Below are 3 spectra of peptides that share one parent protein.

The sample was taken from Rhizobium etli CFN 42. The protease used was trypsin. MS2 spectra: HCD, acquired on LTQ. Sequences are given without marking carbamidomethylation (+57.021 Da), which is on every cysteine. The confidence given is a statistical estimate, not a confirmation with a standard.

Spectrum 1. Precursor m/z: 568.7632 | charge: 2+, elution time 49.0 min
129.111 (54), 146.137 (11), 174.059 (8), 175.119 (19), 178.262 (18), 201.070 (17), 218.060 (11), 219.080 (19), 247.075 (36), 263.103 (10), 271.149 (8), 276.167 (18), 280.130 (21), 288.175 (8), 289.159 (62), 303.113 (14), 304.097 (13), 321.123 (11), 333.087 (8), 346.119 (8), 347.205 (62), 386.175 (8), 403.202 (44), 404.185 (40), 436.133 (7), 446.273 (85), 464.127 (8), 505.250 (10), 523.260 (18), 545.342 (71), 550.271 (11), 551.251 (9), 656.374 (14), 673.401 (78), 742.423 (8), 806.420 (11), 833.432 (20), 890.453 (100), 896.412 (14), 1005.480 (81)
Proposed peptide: MDGCQVVATR
Reliability: 0.99
Also possible: none close
Labelled peaks: y1 at 175.12, internal GC at 218.06, a2 at 219.08, b2 at 247.08, y2 at 276.17, b3 at 304.10, internal DGC at 333.09, internal GCQ at 346.12, y3 at 347.21, a4 at 436.13, y4 at 446.27, b4 at 464.13, y5 at 545.34, y6-NH3 at 656.37, y6 at 673.40, y7 at 833.43, y8 at 890.45, y9 at 1005.48

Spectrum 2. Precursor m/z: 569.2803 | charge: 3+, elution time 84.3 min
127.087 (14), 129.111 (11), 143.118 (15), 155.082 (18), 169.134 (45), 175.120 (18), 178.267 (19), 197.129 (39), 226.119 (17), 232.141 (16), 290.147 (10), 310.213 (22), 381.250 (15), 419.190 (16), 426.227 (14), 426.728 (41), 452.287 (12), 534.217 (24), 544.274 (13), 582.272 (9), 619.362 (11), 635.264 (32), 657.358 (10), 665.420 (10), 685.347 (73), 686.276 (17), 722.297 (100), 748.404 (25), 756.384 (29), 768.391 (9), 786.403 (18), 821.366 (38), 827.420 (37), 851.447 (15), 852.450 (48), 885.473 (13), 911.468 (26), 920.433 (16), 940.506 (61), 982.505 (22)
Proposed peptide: VTTQNLEVVSTDEDR
Reliability: 0.99
Also possible: none close
Labelled peaks: y1 at 175.12, y2 at 290.15, y3 at 419.19, y4 at 534.22, b5 at 544.27, y5 at 635.26, b6 at 657.36, y6 at 722.30, b7-H2O at 768.39, b7 at 786.40, y7 at 821.37, b8 at 885.47, y8 at 920.43

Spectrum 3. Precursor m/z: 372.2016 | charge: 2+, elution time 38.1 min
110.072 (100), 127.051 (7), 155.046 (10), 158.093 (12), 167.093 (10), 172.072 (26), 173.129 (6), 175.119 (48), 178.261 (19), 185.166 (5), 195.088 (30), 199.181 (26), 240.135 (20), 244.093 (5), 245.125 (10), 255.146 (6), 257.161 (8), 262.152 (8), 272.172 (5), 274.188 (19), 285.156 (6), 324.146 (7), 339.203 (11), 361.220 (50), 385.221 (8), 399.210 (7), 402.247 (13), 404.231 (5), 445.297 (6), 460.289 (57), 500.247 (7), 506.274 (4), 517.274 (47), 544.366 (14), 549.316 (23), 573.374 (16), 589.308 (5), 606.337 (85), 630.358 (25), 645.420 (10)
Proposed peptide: HGFGGLR
Reliability: 0.99
Also possible: none close
Labelled peaks: immonium H at 110.07, y1-NH3 at 158.09, a2 at 167.09, y1 at 175.12, b2 at 195.09, b3-H2O at 324.15, y4-NH3 at 385.22, y4 at 402.25, y5 at 549.32, y6-NH3 at 589.31, y6 at 606.34
Probably mixed in: GNIVVSR (2+, m/z 372.72): b2 at 172.07, y2 at 262.15, b3 at 285.16, y3 at 361.22, y4 at 460.29, y5 at 573.37

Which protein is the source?
Large ribosomal subunit protein uL3 (rplC, Q2K9L6).

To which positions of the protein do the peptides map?
MDGCQVVATR (30-39), HGFGGLR (126-132), VTTQNLEVVSTDEDR (171-185).

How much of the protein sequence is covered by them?
Residues covered: 32; residues in the protein: 213; coverage: 15%.